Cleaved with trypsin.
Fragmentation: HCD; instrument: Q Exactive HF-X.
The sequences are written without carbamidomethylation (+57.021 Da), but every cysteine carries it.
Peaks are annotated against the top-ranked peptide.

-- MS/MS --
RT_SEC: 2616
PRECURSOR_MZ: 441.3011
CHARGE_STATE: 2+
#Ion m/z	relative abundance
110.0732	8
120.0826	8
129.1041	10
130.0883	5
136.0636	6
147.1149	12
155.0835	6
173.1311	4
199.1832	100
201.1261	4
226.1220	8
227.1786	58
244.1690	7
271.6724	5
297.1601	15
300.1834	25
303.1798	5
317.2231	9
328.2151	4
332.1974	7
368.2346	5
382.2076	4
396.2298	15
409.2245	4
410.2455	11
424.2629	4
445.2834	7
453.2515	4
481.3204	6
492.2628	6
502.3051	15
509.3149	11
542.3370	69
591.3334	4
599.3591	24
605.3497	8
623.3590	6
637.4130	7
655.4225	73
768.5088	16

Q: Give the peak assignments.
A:
147.1149 y1
317.2231 y3
445.2834 y4
542.3370 y5
271.6724 y5^2
655.4225 y6
328.2151 y6^2
768.5088 y7
227.1786 b2
129.1041 y1-H2O
130.0883 y1-NH3
199.1832 a2
226.1220 internal PQ
297.1601 internal PQA
396.2298 internal PQAV
410.2455 internal LPQA

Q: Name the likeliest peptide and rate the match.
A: IILPQAVK (confidence 99%)
Probable co-eluting peptide: LGTHLTVPGINAK, charge 3, m/z 440.93; its peaks: y3 332.1974, b4 409.2245, y5 502.3051, y6 599.3591, b6 623.3590